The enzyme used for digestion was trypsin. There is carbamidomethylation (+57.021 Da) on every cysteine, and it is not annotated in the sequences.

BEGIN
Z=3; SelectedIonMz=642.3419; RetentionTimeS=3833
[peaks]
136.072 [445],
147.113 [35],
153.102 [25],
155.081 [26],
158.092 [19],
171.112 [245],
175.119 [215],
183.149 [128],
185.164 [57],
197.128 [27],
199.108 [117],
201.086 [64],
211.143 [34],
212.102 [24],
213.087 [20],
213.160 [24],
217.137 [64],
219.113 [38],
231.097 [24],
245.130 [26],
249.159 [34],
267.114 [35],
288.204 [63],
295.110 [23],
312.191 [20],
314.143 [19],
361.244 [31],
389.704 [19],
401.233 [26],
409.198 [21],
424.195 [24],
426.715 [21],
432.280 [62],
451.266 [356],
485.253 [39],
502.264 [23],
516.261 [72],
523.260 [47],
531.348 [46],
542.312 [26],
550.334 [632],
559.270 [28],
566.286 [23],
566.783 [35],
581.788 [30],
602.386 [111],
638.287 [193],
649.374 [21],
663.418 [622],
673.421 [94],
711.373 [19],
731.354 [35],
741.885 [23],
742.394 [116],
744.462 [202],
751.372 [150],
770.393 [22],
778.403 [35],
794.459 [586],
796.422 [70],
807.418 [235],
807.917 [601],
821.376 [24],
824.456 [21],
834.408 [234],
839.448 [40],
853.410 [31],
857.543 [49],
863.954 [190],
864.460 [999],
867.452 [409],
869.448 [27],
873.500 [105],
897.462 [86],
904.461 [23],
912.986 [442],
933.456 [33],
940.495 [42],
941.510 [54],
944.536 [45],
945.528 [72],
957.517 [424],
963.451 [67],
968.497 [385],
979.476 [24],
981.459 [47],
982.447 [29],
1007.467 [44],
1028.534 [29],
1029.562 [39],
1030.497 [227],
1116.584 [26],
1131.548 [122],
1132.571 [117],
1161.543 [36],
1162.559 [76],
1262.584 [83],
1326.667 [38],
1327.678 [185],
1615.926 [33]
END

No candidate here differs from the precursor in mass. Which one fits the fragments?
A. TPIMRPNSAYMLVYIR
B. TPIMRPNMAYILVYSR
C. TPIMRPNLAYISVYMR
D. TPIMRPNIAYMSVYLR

TPIMRPNSAYMLVYIR, option A. b and y ions with a match: 18 for A, 7 for B, 7 for C and 10 for D.

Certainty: 0.99
Fragment ions: y4 at 550.334; y5 at 663.418; y6 at 794.459; y7 at 957.517; b15-NH3^2+ at 867.452; b9 at 968.497; y3 at 451.266; a2 at 171.112; y13^2+ at 807.418; y1 at 175.119; y14^2+ at 863.954; internal PI-CO at 183.149; b10 at 1131.548; b2 at 199.108; b8 at 897.462; b11 at 1262.584; internal IM-CO at 217.137; y2 at 288.204; internal LV-CO at 185.164; y7-NH3 at 940.495; y11 at 1326.667; internal YM-CO at 267.114; internal PI at 211.143; internal IM at 245.130; internal IMR at 401.233; internal PN at 212.102; internal LV at 213.160; internal YM at 295.110; y12^2+ at 741.885; b10^2+ at 566.286; b3 at 312.191; y1-NH3 at 158.092
Apparently also in the isolation window: HSAQVDLTEAEAAAVATLK, charge 3, m/z 642.34; its peaks: y1 at 147.113; y3 at 361.244; b4 at 424.195; y4 at 432.280; b5 at 523.260; y5 at 531.348; y6 at 602.386; b6 at 638.287; y7 at 673.421; y8 at 744.462; b7 at 751.372; y9 at 873.500; y10 at 944.536; b9 at 981.459